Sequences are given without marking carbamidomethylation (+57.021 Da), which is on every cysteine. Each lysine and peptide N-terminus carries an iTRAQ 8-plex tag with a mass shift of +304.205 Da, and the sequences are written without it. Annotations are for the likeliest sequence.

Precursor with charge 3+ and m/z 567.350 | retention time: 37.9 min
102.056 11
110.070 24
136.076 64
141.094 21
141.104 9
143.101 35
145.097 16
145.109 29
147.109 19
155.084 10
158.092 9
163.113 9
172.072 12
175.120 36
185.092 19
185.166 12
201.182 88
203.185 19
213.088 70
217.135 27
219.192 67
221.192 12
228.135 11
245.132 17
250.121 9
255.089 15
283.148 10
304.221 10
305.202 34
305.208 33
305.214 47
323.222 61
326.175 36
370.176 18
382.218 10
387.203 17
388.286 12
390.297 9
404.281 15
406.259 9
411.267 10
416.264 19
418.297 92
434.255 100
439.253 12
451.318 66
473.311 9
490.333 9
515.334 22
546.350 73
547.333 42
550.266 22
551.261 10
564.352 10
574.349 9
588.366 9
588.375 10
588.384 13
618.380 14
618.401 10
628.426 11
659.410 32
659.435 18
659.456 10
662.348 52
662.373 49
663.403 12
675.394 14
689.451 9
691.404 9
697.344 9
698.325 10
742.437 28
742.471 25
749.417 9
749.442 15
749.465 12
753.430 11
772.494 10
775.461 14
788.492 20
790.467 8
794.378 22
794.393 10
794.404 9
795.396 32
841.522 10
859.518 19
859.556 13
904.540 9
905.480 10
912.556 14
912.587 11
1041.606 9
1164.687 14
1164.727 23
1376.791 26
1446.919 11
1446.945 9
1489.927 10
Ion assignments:
m/z 175.120: y1 +R
m/z 416.264: y3 +QI
m/z 515.334: y4 +V
m/z 628.426: y5 +L
m/z 742.471: y6 +N
m/z 841.522: y7 +V
m/z 912.556: y8 +A
m/z 1041.606: y9 +E
m/z 418.297: b1 +I
m/z 546.350: b2 +Q
m/z 659.435: b3 +I
m/z 788.492: b4 +E
m/z 859.518: b5 +A
m/z 158.092: y1-17
m/z 390.297: a1
m/z 102.056: immonium E
m/z 305.214: cleaved tag
Best candidate: IQIEAVNLVQIR - 99%
Modifications: only the fixed ones; Cleavages seen: 10 of 11; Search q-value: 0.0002; Precursor neutral mass: 1699.028 Da

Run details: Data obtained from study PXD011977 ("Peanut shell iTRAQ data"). Material from Arachis hypogaea was analysed. Digest: trypsin. The peptides were measured on TripleTOF 5600.